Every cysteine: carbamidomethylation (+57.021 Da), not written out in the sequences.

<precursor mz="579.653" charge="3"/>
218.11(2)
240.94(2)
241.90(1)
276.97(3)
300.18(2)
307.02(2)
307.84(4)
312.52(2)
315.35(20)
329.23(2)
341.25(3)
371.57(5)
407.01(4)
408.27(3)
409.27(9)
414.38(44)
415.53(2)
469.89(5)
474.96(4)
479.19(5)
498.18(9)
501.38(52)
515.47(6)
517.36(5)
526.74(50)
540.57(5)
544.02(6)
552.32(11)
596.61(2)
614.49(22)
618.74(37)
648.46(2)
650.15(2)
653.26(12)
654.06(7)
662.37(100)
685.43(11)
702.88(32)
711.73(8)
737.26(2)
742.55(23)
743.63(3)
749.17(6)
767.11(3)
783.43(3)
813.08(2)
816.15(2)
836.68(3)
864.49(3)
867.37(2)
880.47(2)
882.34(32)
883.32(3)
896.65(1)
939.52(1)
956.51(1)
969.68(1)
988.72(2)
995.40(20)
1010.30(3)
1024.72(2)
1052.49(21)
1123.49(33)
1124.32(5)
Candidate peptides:
1. VPQEEALDIGAISVPAK - 99%
PTMs: none
Theoretical neutral mass: 1735.9356 Da
Intensity explained: 79%
Bond coverage: 7 of 16
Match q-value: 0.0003
Protein match: Phosphoserine phosphatase RsbU (rsbU, P40399)
Protein positions: 116-132
Order taken from the database: V1-D8, P15-K17
Matched peaks: y3 (315.35); y4 (414.38); y5 (501.38); y6 (614.49); y6^2+ (307.84); y7 (685.43); y8 (742.55); b8 (882.34); b9 (995.40); b9^2+ (498.18); b10 (1052.49); b10^2+ (526.74); b11 (1123.49); b12^2+ (618.74); b13^2+ (662.37); b8-18 (864.49); b13-18^2+ (653.26); b14-18^2+ (702.88); y4 isotope (415.53); y8 isotope (743.63); b8 isotope (883.32); b11 isotope (1124.32)

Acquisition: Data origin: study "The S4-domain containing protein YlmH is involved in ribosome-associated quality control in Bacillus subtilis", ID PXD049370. This sample is of Bacillus subtilis subsp. subtilis str. 168 origin. Sample conditions: strain: 168; material: cells; medium: LB; extract: anti-FLAG affinity pull-down, in-gel tryptic digest. The proteins were cleaved with trypsin. Instrument of acquisition: Q Exactive Plus. Fragment masses are of low resolution, good to about 0.5 m/z.